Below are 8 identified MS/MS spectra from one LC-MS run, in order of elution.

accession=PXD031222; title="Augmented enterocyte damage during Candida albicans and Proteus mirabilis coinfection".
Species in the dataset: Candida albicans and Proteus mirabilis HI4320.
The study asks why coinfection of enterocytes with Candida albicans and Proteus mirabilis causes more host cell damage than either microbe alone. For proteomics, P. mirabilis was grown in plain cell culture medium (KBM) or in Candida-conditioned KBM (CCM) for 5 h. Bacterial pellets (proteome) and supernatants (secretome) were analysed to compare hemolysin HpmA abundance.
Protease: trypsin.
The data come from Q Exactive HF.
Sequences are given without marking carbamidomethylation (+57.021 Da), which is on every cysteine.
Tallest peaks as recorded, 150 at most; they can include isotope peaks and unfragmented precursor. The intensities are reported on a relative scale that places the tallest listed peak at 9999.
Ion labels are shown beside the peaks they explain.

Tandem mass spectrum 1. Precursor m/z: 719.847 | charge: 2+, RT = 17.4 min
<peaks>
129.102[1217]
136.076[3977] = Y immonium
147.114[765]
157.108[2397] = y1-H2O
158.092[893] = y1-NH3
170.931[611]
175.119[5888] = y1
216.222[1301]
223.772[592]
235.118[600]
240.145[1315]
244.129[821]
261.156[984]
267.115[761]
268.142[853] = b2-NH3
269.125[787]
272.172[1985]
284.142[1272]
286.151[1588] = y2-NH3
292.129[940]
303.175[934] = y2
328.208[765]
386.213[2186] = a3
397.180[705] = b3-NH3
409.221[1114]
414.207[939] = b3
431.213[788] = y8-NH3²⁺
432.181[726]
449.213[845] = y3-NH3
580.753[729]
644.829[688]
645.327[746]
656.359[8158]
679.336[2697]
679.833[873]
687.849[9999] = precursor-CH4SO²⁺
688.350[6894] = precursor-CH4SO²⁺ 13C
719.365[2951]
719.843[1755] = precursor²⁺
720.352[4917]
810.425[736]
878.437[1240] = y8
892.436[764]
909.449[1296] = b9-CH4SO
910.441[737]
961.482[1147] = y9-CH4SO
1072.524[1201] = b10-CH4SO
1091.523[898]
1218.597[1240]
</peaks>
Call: RQEM[Oxidation]AAQAAYQR
Confidence in the match: probable
Theoretical neutral mass: 1437.6783 Da
Explained intensity: 52%
Bond coverage: 4 of 11
Source protein: ECA polysaccharide chain length modulation protein (wzzE, B4F1V8)

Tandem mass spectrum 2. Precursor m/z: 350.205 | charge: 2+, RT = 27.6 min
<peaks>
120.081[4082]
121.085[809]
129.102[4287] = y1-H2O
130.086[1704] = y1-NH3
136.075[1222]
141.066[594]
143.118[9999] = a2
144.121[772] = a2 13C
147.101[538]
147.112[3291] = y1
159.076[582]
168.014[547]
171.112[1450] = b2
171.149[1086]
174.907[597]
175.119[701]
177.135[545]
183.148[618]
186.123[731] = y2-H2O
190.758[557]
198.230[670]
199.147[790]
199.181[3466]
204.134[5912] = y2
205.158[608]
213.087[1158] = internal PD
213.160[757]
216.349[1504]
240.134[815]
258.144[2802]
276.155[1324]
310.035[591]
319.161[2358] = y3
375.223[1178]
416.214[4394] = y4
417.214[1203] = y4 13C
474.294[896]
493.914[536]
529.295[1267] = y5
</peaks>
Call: GILPDGK
Confidence in the match: confident
Theoretical neutral mass: 698.3963 Da
Explained intensity: 58%
Bond coverage: 5 of 6
Source protein: Elongation factor G (fusA, B4EYV7)

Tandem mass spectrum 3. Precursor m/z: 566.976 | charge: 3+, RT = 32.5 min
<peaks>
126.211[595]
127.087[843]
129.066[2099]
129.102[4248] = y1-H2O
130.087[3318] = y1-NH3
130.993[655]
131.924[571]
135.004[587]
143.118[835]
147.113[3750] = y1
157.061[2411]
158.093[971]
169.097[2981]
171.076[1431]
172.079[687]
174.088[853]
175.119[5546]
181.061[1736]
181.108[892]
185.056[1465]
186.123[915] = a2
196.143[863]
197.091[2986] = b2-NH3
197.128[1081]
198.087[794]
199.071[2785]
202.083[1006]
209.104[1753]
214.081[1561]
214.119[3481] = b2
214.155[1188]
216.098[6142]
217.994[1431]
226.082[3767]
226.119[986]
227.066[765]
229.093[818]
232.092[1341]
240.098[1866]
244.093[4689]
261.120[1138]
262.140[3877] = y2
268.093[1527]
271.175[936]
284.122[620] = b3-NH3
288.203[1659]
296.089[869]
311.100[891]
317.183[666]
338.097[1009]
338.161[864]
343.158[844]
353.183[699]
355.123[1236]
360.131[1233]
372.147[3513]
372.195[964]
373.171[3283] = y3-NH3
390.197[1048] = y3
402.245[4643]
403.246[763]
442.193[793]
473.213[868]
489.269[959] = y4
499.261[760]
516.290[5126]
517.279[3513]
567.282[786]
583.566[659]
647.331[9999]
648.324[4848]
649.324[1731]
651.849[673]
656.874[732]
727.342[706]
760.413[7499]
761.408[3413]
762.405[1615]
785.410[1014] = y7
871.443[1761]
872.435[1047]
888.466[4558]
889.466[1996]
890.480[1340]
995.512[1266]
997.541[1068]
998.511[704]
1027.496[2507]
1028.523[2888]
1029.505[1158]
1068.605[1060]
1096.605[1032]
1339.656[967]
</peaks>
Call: VNSSGLLSRPQAVQDK
Confidence in the match: probable
Theoretical neutral mass: 1697.9060 Da
Explained intensity: 17%
Bond coverage: 6 of 15
Source protein: Outer membrane protein assembly factor BamB (bamB, B4EZT0)
Probable second peptide in the scan: NEQLMNNIR [z=2] - y1 (175.119), b2 (244.093), y2 (288.203), y3 (402.245), y4 (516.290), y5 (647.331), y6 (760.413)

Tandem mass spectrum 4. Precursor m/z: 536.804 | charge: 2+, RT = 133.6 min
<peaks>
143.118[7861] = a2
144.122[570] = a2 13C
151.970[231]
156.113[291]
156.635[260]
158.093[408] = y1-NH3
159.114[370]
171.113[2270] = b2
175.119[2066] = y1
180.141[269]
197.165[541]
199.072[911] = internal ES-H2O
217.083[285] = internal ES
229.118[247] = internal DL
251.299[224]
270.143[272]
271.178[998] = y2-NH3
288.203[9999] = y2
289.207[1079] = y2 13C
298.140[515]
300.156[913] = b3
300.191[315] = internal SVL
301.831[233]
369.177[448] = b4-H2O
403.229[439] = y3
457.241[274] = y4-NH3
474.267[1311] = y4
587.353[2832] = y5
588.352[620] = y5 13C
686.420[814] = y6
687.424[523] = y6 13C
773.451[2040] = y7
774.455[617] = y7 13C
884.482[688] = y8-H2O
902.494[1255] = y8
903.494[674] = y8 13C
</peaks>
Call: GIESVLADLR
Confidence in the match: confident
Theoretical neutral mass: 1071.5924 Da
Explained intensity: 93%
Bond coverage: 8 of 9
Source protein: Large ribosomal subunit protein bL28 (rpmB, B4F0W9)

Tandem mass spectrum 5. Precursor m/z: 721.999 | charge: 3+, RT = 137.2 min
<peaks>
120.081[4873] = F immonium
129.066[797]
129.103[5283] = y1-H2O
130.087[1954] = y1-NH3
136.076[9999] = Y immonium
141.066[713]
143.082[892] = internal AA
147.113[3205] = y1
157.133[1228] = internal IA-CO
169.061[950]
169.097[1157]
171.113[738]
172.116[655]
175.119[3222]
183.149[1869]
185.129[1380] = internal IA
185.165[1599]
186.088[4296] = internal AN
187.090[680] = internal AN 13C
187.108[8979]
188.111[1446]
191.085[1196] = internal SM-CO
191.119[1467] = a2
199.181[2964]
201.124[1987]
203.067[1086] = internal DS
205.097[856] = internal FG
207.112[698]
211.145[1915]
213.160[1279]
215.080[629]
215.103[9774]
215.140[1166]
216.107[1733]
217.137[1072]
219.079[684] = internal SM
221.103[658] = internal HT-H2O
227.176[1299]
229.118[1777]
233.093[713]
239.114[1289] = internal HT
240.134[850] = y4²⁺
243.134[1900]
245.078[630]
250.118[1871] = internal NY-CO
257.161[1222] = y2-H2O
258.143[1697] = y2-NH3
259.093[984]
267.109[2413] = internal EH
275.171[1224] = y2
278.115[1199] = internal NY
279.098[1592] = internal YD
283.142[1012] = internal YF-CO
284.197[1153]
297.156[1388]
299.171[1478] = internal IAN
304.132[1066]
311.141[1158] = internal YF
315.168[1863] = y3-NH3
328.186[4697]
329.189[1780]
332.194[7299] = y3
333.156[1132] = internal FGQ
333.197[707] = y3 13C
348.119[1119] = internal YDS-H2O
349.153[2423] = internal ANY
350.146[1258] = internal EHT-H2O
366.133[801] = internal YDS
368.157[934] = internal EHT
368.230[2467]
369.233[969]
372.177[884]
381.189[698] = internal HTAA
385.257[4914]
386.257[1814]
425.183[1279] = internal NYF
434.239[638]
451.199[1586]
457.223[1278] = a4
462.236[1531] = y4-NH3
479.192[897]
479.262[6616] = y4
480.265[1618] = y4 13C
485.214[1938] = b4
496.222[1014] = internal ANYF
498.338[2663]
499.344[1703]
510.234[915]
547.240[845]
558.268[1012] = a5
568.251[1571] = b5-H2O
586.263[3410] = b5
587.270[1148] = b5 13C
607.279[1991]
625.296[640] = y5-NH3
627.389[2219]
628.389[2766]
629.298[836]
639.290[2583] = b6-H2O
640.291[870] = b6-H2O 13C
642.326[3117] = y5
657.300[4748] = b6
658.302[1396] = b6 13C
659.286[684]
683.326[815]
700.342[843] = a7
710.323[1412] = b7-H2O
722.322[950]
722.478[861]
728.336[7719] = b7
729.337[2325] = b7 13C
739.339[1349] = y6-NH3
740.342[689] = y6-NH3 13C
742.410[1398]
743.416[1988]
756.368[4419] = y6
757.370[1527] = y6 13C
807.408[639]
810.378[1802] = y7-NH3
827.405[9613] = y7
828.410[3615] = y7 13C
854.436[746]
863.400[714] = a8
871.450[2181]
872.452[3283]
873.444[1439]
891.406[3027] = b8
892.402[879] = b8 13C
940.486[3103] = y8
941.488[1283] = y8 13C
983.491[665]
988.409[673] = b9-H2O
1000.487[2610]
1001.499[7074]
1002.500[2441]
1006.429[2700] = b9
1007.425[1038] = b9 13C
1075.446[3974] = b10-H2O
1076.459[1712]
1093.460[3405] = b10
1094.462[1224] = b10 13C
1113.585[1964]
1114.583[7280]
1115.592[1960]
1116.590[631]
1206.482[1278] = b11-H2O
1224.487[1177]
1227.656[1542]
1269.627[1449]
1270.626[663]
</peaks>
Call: AFEHTAAYDSMIANYFGQK
Confidence in the match: confident
Theoretical neutral mass: 2162.9731 Da
Explained intensity: 55%
Bond coverage: 15 of 18
Source protein: Bifunctional purine biosynthesis protein PurH (purH, B4EYT2)
Probable second peptide in the scan: DVILEEDELPLR [z=2] - y1 (175.119), b2 (215.103), b3 (328.186), y3 (385.257), y4 (498.338), y6 (742.410), y7 (871.450), y9 (1113.585)

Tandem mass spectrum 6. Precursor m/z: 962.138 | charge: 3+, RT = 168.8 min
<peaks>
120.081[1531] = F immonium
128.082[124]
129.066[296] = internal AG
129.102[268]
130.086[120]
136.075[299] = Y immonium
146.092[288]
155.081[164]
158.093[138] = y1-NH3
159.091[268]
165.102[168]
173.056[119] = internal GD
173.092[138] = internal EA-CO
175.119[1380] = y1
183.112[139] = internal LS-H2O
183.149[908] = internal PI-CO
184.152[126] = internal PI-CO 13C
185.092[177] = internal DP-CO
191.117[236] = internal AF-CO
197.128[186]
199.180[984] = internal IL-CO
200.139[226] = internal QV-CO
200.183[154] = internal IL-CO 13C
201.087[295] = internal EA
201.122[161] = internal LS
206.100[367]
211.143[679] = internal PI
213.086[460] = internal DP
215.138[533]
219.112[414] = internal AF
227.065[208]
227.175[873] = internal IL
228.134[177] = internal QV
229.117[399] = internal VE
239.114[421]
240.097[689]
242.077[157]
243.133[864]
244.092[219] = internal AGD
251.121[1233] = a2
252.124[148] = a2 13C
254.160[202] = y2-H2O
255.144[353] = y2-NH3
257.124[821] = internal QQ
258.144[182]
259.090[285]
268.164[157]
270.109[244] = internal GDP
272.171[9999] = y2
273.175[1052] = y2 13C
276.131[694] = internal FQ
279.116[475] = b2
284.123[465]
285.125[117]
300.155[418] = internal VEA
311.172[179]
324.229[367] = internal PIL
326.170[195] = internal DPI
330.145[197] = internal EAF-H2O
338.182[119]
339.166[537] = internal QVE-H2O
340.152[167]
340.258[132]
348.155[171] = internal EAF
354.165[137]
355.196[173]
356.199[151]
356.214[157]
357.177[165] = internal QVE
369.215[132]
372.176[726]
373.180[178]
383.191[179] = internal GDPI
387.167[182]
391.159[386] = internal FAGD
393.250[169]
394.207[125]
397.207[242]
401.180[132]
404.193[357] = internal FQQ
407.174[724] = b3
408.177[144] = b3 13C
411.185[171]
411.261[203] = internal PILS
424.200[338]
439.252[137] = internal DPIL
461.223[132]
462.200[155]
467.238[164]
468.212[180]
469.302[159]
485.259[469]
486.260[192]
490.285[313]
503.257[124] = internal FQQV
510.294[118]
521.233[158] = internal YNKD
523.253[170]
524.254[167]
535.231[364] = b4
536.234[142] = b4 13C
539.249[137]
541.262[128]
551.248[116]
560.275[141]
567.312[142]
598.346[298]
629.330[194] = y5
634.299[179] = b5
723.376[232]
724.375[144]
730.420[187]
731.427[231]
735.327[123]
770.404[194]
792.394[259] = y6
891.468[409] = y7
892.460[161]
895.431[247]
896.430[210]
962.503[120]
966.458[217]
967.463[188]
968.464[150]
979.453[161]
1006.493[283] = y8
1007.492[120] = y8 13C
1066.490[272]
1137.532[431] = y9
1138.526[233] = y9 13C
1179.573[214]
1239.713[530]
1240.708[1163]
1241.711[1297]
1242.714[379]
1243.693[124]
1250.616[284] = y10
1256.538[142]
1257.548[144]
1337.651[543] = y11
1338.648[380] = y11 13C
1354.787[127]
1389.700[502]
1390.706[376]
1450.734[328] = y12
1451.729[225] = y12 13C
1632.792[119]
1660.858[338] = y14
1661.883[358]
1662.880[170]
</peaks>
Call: MFQQVEAFAGDPILSLMDVYNKDPR
Confidence in the match: confident
Theoretical neutral mass: 2883.3935 Da
Explained intensity: 62%
Bond coverage: 15 of 24
Source protein: Aminotransferase (tyrB, B4EYI8)

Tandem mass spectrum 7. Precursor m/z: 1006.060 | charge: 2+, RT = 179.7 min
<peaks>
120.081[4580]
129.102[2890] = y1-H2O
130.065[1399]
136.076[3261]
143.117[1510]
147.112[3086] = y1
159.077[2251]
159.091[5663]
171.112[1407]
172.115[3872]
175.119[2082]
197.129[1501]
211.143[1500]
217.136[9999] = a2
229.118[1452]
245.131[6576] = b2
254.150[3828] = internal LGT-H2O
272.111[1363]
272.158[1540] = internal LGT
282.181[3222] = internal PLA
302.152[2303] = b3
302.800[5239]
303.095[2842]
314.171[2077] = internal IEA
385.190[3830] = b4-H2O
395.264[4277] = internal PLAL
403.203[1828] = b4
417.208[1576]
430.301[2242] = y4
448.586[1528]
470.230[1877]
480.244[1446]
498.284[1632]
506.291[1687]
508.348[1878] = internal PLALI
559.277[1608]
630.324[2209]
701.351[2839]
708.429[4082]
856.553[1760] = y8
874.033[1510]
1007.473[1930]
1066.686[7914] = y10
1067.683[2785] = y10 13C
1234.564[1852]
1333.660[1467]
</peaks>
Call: MLGTIDDAQPLALIEALVK
Confidence in the match: probable
Theoretical neutral mass: 2010.1071 Da
Explained intensity: 48%
Bond coverage: 7 of 18
Source protein: DNA polymerase III subunit gamma/tau (dnaX, B4EU77)

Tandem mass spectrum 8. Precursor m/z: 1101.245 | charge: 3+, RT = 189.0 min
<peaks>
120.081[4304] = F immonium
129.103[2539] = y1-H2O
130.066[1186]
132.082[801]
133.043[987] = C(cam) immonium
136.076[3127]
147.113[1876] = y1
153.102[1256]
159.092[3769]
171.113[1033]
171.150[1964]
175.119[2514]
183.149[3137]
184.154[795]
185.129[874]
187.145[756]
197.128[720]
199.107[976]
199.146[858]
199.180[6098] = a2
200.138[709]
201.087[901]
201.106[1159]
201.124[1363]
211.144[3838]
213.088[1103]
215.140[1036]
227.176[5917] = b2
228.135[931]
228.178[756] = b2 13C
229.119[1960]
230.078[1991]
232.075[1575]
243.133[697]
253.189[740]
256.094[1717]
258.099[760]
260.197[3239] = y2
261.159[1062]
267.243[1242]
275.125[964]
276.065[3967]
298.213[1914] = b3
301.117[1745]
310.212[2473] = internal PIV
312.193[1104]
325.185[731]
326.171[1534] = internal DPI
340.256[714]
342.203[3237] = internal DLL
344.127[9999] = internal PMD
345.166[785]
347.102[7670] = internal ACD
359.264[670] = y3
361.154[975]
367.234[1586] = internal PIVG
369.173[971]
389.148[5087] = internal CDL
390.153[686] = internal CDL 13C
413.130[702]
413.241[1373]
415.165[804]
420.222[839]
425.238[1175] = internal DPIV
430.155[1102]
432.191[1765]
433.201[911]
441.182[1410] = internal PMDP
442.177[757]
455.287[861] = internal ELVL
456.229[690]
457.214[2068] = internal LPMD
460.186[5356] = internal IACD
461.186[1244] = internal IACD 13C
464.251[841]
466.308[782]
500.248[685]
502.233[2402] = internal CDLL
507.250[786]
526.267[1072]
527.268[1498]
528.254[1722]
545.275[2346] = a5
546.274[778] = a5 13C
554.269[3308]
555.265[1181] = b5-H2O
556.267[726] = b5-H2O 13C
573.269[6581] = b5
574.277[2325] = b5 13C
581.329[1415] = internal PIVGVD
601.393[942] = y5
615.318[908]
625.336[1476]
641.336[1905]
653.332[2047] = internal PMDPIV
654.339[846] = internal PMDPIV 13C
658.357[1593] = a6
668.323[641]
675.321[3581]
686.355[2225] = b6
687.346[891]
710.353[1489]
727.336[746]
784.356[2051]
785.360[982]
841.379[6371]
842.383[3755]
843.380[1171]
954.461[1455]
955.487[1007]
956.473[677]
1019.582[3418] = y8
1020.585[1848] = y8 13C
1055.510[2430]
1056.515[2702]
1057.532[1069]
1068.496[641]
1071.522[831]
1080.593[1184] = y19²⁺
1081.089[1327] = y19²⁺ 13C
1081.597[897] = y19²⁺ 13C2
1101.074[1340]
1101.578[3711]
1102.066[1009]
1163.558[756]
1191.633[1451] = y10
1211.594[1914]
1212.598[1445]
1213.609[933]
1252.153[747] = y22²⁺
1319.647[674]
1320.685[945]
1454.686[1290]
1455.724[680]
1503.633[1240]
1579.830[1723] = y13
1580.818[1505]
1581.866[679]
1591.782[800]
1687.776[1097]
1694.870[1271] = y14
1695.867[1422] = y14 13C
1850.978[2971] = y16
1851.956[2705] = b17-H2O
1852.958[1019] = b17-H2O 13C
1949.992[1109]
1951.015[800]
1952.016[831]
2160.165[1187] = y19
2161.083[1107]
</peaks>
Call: IIACDLLPMDPIVGVDFLQGDFRDELVLK
Confidence in the match: probable
Theoretical neutral mass: 3300.7138 Da
Explained intensity: 47%
Bond coverage: 15 of 28
Source protein: Ribosomal RNA large subunit methyltransferase E (rlmE, B4F2B2)